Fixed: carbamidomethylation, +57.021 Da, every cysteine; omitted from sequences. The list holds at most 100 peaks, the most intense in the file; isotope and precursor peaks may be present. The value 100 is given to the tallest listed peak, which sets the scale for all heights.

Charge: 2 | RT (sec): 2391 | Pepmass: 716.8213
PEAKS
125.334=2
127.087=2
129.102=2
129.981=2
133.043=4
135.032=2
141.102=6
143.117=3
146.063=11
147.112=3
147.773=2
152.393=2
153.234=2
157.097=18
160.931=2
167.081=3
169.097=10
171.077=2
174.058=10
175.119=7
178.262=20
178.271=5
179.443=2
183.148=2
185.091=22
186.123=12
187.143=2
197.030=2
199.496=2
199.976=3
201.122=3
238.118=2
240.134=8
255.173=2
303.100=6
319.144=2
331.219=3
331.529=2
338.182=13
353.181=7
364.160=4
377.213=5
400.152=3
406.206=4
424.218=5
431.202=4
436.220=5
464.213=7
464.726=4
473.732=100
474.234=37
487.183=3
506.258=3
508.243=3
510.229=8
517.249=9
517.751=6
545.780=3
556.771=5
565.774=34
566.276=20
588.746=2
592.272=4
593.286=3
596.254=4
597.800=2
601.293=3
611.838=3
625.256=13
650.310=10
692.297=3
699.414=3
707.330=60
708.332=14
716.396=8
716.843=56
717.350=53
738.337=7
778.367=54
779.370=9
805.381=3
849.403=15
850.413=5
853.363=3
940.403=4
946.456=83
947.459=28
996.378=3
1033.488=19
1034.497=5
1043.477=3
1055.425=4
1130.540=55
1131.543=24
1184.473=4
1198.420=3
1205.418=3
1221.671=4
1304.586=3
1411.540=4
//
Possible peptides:
* [+42.0106]-MEPSPAAGGSETTR (prob. 99%)
Modifications: acetylation on the N-terminus; Calculated monoisotopic mass: 1431.6300 Da; Precursor mass error: -1.4 ppm; Explained intensity: 68%; Cleavages seen: 12 of 13; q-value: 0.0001; Source protein: Probable proton-coupled zinc antiporter SLC30A3 (SLC30A3, A0A2I3N9Q5); Residues: 1-14; Neutral mass: 1431.628 Da
Annotation: 141.102: internal PA-CO; 146.063: a_1; 157.097: internal PS-CO; 167.081: internal PS-H2O; 169.097: internal PA; 174.058: b_1; 175.119: y_1; 185.091: internal PS; 240.134: internal PAA; 303.100: b_2; 353.181: internal PSPA; 377.213: y_3; 400.152: b_3; 424.218: internal PSPAA; 464.726: y_10-H2O(2+); 473.732: y_10(2+); 474.234: y_10(2+) M+1; 487.183: b_4; 506.258: y_4; 508.243: y_11-H2O(2+); 517.249: y_11(2+); 517.751: y_11(2+) M+1; 556.771: y_12-H2O(2+); 565.774: y_12(2+); 566.276: y_12(2+) M+1; 593.286: y_5; 650.310: y_6; 707.330: y_7; 708.332: y_7 M+1; 778.367: y_8; 779.370: y_8 M+1; 849.403: y_9; 850.413: y_9 M+1; 946.456: y_10; 947.459: y_10 M+1; 1033.488: y_11; 1034.497: y_11 M+1; 1130.540: y_12; 1131.543: y_12 M+1

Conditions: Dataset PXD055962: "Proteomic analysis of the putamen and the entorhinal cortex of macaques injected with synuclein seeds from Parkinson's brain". Recorded for this sample: organism: Papio (baboon). Proteolytic enzyme: trypsin. The instrument was Orbitrap Fusion Lumos, and the fragmentation method was HCD.